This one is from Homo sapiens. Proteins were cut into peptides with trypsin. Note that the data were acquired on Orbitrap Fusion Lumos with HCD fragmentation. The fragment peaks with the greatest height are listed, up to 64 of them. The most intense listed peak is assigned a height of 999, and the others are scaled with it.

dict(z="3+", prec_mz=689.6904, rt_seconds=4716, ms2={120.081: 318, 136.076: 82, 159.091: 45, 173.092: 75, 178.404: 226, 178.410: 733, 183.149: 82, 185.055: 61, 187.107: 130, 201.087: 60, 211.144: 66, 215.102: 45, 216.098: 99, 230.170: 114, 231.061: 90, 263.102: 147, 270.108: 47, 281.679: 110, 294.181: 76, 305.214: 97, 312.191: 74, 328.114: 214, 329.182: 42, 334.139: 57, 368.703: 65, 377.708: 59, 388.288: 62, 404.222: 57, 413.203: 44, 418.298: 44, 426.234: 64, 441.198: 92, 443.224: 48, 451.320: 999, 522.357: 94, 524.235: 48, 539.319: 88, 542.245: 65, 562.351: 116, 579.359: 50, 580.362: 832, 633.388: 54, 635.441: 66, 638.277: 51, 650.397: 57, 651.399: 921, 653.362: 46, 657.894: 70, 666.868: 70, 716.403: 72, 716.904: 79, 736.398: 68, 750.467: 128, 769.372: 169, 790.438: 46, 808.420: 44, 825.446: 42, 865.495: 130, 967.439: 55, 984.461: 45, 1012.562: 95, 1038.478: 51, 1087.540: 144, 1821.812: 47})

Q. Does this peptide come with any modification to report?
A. Reportable modification: yes; a TMTpro tag on K16.

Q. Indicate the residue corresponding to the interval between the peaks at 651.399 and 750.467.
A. The two peaks differ by 99.068; this matches valine (V), residue mass 99.068.

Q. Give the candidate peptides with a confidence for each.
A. DDPLTNLNTAFDVAEK(+304.21) 0.99

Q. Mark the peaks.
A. 451.32 y1+; 580.36 y2+; 651.40 y3+; 750.47 y4+; 865.50 y5+; 1012.56 y6+; 231.06 b2+; 328.11 b3+; 441.20 b4+; 542.25 b5+; 769.37 b7+; 984.46 b9+; 562.35 y2-H2O+; 281.68 y2-H2O++; 633.39 y3-H2O+; 524.24 b5-H2O+; 638.28 b6-H2O+; 967.44 b9-NH3+; 1038.48 b10-NH3+; 413.20 a4+; 173.09 TA internal; 183.15 PL-CO internal; 187.11 DV-CO internal; 201.09 AE internal; 211.14 PL internal; 215.10 DV internal; 216.10 TN internal; 263.10 FD internal; 294.18 PLT-H2O internal; 312.19 PLT internal; 329.18 LTN internal; 334.14 AFD internal; 426.23 PLTN internal; 443.22 TNLN internal; 539.32 PLTNL internal; 653.36 PLTNLN internal; 120.08 imm(F); 305.21 whole tag